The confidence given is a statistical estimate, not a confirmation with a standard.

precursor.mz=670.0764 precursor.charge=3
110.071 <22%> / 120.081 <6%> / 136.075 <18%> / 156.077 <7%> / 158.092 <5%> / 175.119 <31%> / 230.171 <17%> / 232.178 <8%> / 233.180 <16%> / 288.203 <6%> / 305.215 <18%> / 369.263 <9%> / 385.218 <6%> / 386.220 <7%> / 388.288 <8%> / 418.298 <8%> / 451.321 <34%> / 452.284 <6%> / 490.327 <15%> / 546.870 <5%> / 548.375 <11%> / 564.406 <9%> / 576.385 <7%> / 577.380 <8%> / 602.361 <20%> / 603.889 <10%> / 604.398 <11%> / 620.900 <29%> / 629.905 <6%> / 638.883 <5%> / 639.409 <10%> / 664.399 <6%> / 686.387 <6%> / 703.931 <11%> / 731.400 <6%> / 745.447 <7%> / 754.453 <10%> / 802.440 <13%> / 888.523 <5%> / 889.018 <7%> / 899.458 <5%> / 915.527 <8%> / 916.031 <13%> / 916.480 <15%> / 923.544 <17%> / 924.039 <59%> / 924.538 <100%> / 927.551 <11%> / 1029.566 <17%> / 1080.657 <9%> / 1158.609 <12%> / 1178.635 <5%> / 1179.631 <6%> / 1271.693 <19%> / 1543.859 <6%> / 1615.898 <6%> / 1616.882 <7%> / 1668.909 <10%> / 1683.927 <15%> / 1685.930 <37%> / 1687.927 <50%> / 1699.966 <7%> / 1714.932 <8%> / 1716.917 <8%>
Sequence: [+304.2071]-K[+304.2071]IELNAETVNLR
Probability: 0.99
Mods: a TMTpro tag on the N-terminus and a TMTpro tag on K1 | Chemical formula: C76[13C]14H156N20[15N]4O26 | Precursor mass error: +5.0 ppm | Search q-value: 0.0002 | Protein: Beta/gamma crystallin domain-containing protein 1 (CRYBG1, Q9Y4K1) | Residues: 1924-1935 | Species: Homo sapiens | Order not shown by the fragments: V9-N10
Fragment matches: [(158.092, "y1-NH3+"), (175.119, "y1+"), (288.203, "y2+"), (305.215, "tag ion"), (369.263, "b1++"), (385.218, "y3-NH3+"), (490.327, "b3++"), (546.870, "b4++"), (602.361, "y5+"), (603.889, "b5++"), (639.409, "b6++"), (664.399, "prec-NH3+++"), (703.931, "b7++"), (731.400, "y6+"), (745.447, "b8-H2O++"), (754.453, "b8++"), (802.440, "y7+"), (899.458, "y8-NH3+"), (916.480, "y8+"), (1029.566, "y9+"), (1158.609, "y10+"), (1271.693, "y11+")]

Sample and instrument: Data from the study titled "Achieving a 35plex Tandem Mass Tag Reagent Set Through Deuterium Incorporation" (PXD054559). Sample organism: Homo sapiens. Experimental condition: material: cells. The proteins had been digested by trypsin. Ions fragmented via HCD.